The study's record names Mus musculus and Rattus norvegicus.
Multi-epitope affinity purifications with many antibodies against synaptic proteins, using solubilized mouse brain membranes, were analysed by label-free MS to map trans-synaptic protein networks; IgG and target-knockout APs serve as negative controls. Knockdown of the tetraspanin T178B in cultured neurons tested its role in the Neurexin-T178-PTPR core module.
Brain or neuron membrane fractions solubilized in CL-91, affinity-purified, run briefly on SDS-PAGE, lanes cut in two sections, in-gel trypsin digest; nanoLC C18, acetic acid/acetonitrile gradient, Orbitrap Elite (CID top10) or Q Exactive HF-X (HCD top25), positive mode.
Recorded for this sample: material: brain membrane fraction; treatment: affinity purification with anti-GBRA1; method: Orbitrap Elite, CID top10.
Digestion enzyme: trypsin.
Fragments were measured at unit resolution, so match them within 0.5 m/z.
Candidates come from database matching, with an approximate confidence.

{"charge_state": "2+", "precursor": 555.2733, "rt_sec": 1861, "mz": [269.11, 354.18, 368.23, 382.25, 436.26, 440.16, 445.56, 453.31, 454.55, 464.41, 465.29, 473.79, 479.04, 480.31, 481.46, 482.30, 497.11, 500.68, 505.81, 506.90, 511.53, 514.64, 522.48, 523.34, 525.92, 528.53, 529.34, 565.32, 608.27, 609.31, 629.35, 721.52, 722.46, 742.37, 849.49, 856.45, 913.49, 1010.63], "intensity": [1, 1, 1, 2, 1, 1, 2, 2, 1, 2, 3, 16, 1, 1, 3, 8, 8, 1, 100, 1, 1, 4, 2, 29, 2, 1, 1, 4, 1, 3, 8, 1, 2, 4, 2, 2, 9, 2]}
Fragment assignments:
482.30  y4
629.35  y5
742.37  y6
856.45  y7
913.49  y8
1010.63  y9
505.81  y9(2+)
481.46  b5
465.29  y4-NH3
453.31  a5
Leading candidate: VPGNLM[+15.9949]GSYR [99%]
Modified residues: oxidation on M6; Calculated mass: 1108.5335 Da; Precursor mass error: -1.3 ppm; Share of listed intensity explained: 60%; Backbone bonds with an ion: 6 of 9; Precursor neutral mass: 1108.532 Da; Residues whose order the peaks leave open: G7-R10